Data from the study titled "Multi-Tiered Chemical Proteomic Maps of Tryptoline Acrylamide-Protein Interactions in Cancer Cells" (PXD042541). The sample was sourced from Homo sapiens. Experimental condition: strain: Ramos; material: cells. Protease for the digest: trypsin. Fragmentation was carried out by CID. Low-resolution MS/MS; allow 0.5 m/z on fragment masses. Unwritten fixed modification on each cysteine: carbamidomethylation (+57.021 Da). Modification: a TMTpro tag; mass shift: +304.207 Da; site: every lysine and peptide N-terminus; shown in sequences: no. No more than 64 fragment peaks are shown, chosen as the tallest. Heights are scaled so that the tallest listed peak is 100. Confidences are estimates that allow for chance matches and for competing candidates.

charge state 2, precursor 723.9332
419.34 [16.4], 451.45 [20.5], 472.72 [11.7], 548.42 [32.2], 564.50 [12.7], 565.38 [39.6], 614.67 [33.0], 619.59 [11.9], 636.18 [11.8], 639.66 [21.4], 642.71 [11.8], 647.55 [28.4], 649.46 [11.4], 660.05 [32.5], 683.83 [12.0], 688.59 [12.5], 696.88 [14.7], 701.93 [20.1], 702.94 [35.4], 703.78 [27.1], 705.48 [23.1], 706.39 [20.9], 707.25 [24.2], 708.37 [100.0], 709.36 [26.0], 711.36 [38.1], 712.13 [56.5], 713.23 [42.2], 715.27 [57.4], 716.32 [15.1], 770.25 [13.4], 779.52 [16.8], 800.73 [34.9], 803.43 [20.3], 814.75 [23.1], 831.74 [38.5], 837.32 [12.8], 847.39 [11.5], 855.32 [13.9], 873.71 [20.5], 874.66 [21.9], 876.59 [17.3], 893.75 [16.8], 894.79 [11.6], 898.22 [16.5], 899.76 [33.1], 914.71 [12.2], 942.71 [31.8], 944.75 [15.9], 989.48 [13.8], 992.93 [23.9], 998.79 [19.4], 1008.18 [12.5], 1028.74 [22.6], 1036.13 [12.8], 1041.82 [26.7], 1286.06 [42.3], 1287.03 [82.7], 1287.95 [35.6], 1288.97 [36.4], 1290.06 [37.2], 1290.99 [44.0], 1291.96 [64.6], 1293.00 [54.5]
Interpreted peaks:
| m/z | ion |
|---|---|
| 800.73 | y(7) |
| 899.76 | y(8) +V |
| 1028.74 | y(9) +E |
| 419.34 | b(1) +N |
| 548.42 | b(2) +E |
| 647.55 | b(3) +V |
| 831.74 | b(5) +AI |
| 944.75 | b(6) +L |
| 619.59 | a(3) |
| 715.27 | parent-H2O++ |
Proposed sequence: NEVAILQSLR
ID confidence: 95%
Modified residues: only the fixed ones; Calculated monoisotopic mass: 1445.8527 Da; Explained intensity: 17%; Cleavages seen: 5 of 9; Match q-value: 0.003; Source protein: Serine/threonine-protein kinase D2 (PRKD2, Q9BZL6); Taxon: Homo sapiens; Neutral mass: 1445.852 Da; Residues whose order the peaks leave open: A4-I5, Q7-R10